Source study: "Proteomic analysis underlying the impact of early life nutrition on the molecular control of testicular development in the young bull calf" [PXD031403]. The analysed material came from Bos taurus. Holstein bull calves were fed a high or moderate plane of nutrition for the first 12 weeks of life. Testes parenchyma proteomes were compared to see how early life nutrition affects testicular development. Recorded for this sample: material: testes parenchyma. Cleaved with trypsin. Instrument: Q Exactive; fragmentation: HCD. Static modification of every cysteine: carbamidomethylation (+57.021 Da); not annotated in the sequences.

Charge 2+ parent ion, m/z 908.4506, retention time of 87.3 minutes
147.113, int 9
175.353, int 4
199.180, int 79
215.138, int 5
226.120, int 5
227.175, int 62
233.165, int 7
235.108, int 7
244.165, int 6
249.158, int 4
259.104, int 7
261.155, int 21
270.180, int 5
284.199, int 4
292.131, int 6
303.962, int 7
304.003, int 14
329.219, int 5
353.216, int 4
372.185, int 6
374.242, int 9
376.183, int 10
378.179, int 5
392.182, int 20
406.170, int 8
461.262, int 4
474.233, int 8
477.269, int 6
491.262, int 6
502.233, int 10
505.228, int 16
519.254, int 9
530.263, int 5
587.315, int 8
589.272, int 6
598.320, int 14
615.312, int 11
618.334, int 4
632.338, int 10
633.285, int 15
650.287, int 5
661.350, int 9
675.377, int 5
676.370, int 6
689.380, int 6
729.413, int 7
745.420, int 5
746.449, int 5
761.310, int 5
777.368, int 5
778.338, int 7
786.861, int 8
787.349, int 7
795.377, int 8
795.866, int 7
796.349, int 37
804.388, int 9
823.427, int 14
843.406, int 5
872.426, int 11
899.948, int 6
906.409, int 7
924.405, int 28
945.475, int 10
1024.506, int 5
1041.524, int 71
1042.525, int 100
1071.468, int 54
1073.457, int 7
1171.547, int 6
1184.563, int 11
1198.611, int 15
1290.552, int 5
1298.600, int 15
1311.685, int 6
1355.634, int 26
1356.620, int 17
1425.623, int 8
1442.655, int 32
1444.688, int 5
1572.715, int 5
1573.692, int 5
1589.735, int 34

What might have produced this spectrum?
IIFSGNLFQYQEDNK
Match confidence: very strong

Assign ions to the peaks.
ion	m/z
y1	147.11
a2	199.18
b2	227.18
internal FS	235.11
internal SGN	259.10
y2	261.16
internal QY	292.13
internal SGNL	372.19
b3	374.24
y3	376.18
internal FSGN	406.17
y4	505.23
b6-NH3	615.31
b6	632.34
y5	633.29
b7	745.42
y6-H2O	778.34
y13-NH3²⁺	786.86
y13²⁺	795.38
y6	796.35
y14-NH3²⁺	843.41
precursor-NH3²⁺	899.95
y7-H2O	906.41
y7	924.41
y8	1071.47
y9	1184.56
y10	1298.60
b11	1311.69
y11	1355.63
y12-NH3	1425.62
y12	1442.66
y13-NH3	1572.72
y13	1589.74

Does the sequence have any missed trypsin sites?
None.

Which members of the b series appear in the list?
b2, b3, b6, b7 and b11.